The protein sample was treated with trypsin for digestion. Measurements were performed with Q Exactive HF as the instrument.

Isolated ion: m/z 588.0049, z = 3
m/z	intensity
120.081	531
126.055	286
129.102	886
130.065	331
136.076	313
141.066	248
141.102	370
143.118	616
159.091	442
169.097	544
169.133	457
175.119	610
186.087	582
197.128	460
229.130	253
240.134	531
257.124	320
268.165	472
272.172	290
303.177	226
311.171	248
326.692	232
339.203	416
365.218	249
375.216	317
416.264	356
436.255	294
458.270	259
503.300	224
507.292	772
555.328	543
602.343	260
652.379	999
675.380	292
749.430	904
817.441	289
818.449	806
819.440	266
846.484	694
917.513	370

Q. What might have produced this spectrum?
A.
  AVPAPVAAPAAPPPPPSVR | 0.98

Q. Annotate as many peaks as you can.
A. a2 at 143.118, y1 at 175.119, int. AAP at 240.134, b3 at 268.165, int. AAPA at 311.171, y6^2+ at 326.692, b4 at 339.203, int. VPAP at 365.218, y7^2+ at 375.216, b5 at 436.255, y4 at 458.270, int. PAPVAA at 507.292, y5 at 555.328, y6 at 652.379, y7 at 749.430, y8 at 846.484, y9 at 917.513

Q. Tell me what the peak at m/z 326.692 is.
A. The peak at m/z 326.692 comes from y6^2+, that is, the last 6 residues (PPPSVR), charge 2+.

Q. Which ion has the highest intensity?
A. m/z 652.379, ion y6, the last 6 residues (PPPSVR), charge 1+.